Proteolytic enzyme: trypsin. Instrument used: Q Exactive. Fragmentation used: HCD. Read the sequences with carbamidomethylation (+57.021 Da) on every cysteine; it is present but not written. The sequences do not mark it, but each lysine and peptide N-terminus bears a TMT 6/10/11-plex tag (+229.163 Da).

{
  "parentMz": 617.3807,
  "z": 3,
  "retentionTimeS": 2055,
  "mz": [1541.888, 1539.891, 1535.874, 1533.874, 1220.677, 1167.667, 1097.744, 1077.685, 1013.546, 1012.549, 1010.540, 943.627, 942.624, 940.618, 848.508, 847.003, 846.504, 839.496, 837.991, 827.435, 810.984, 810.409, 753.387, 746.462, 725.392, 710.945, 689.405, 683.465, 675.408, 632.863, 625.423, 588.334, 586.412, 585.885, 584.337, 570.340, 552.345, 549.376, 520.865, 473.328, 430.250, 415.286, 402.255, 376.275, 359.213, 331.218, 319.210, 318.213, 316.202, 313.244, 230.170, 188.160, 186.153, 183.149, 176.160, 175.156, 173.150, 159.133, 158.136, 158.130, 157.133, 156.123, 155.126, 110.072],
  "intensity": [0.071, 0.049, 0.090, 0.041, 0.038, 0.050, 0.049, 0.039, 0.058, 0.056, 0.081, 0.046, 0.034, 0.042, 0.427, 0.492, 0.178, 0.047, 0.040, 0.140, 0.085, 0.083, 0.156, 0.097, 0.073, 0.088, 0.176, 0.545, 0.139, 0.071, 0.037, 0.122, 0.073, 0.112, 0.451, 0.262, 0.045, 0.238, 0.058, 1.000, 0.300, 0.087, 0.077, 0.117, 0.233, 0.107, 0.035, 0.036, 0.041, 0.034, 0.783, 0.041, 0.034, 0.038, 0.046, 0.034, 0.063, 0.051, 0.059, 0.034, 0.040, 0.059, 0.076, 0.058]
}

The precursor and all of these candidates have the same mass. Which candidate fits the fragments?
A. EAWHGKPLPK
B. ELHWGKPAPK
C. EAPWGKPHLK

A; EAWHGKPLPK. b and y ions matched to peaks: 17 for A, 5 for B and 5 for C.

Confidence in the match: confident, 99%
Explained peaks: 473.328: y2, 230.170: tag ion, 683.465: y4, 584.337: b6^2, 430.250: b2, 549.376: y6^2, 359.213: b1, 689.405: b8^2, 753.387: b4, 588.334: a3, 376.275: y1, 331.218: a1, 746.462: y9^2, 710.945: y8^2, 415.286: int GK, 810.409: b5, 402.255: a2, 586.412: y3, 725.392: a4, 632.863: b7^2, 110.072: H immonium, 520.865: y5^2, 1167.667: b6, 1097.744: y6, 552.345: int HGK, 625.423: int GKPL